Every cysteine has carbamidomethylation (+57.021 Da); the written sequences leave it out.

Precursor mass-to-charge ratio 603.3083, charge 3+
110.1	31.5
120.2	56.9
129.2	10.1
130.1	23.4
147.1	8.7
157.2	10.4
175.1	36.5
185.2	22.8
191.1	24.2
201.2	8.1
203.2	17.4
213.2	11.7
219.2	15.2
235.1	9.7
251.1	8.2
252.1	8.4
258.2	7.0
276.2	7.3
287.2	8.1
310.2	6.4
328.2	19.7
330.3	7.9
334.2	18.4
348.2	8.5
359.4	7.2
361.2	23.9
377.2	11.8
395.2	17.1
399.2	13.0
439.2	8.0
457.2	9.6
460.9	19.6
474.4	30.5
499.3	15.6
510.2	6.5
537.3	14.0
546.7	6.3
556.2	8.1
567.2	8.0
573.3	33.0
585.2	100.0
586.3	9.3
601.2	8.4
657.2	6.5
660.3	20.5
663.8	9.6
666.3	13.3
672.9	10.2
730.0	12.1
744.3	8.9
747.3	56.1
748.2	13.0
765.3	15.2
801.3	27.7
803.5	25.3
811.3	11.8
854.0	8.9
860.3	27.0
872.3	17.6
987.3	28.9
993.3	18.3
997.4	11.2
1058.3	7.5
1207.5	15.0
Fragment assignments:
ion	m/z
y1	175.1
y3	361.2
y5	573.3
y5^2	287.2
y6	660.3
y7	747.3
y8	860.3
y9	997.4
y9^2	499.3
y12^2	672.9
y13^2	730.0
y14^2	803.5
y15^2	854.0
b2	203.2
b5	601.2
b7	811.3
b8^2	474.4
y1-18	157.2
y10-18^2	546.7
y12-18^2	663.8
b2-18	185.2
y5-17 or y10^2	556.2
immonium H	110.1
immonium F	120.2
y7 iso1	748.2
Ranked matches:
1. TTFNHPLHLSSPDSVR (confidence 99%)
PTMs: none; Molecular formula: C79H122N24O25; Share of listed intensity explained: 47%; Bonds covered: 12 of 15; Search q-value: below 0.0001; Organism: Salmonella phage; Stretches of unproven order: P6-L7, P12-D13, S14-V15

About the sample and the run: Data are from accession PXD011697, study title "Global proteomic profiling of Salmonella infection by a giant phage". The biological material was derived from Salmonella phage SPN3US. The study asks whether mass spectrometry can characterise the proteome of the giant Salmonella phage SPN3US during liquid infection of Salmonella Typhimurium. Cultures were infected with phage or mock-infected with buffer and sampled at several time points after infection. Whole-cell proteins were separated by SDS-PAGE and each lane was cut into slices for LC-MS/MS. The sample: material: cells; medium: M9CA medium with glucose. Digestion was done with trypsin. Analysis was carried out on Orbitrap Fusion Lumos. Low-resolution MS/MS; allow 0.5 m/z on fragment masses.